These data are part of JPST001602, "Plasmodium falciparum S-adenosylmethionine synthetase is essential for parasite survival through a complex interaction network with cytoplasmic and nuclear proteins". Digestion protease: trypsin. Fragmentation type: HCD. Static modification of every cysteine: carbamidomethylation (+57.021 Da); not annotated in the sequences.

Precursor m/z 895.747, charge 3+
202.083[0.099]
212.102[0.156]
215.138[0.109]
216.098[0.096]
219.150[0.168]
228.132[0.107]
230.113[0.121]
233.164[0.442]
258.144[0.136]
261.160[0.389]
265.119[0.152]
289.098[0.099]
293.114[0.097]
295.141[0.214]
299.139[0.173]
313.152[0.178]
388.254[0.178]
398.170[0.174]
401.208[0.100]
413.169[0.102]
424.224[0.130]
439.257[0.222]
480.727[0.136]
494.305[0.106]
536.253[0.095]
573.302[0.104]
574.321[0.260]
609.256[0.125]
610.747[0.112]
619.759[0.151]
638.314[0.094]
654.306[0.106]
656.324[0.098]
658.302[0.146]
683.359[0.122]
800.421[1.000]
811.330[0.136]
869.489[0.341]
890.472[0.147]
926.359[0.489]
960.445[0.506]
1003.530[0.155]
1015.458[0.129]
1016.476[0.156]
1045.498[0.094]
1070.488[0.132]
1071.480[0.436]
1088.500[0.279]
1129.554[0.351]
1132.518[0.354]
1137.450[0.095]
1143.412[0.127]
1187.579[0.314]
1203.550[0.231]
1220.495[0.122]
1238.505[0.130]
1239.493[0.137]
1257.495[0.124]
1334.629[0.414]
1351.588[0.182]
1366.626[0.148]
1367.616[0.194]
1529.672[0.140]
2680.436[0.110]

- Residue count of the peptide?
  Residues: 23.

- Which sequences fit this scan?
  SKDYDAMDPNTLFVQCPEGELQK
How sure: confident, 99%

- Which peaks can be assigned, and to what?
  800.421 (y7), 960.445 (y8), 926.359 (b8), 1071.480 (y9-NH3), 1334.629 (y11), 1187.579 (y10), 1088.500 (y9), 574.321 (y5), 1351.588 (b12), 388.254 (y3), 313.152 (b3-H2O), 212.102 (internal PN), 619.759 (b11²⁺), 480.727 (y8²⁺), 811.330 (b7), 258.144 (y2-NH3), 1070.488 (y9-H2O), 1238.505 (b11), 609.256 (b5), 1220.495 (b11-H2O), 610.747 (b11-H2O²⁺), 215.138 (internal TL), 573.302 (internal PNTLF), 413.169 (internal PEGE), 289.098 (internal QC), 216.098 (internal NT), 536.253 (y9-NH3²⁺), 1137.450 (b10)
Probably co-isolated: FIYYASGDSYEYLAK, charge 2, m/z 895.42; its peaks: 261.160 (b2), 424.224 (b3), 1132.518 (y10), 1203.550 (y11), 1366.626 (y12)